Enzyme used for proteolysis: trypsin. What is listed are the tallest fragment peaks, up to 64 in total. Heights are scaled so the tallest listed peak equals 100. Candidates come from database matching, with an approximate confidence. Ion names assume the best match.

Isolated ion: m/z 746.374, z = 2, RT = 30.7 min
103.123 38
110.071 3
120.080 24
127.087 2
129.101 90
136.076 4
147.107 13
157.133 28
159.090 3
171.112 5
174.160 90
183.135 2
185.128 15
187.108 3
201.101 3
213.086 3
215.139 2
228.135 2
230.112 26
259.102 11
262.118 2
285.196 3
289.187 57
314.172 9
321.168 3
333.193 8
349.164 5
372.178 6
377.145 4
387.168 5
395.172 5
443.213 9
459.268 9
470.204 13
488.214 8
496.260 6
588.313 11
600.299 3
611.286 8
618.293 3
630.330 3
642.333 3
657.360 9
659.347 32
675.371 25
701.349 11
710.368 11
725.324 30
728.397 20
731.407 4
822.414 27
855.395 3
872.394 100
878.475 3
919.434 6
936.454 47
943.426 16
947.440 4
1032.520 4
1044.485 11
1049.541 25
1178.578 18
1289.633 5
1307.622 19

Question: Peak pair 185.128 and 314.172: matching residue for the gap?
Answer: Gap of 129.044 observed, consistent with residue mass 129.043 for glutamate (E).

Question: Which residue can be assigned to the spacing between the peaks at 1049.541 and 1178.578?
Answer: A difference of 129.037 is observed; it matches glutamate (E), residue mass 129.043.

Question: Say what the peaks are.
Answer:
y4	459.268
y5 +E	588.313
y6 +A	659.347
y7 +Y	822.414
y8 +N	936.454
y9 +L	1049.541
y10 +E	1178.578
y11 +E	1307.622
b2 +AI	185.128
b3 +E	314.172
b4 +E	443.213
y6-H2O^2+	321.168
y8-NH3	919.434
y9-NH3	1032.520
a2	157.133
int(IEE)	372.178
immonium Y	136.076

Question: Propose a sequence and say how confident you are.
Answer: AIEELNYAEINGR
Probability: 0.99
Other candidates: nothing close

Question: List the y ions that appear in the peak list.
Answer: y4, y5, y6, y7, y8, y9, y10 and y11.

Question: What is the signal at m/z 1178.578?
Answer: m/z 1178.578 represents y10, namely the last 10 residues (ELNYAEINGR), charge 1+.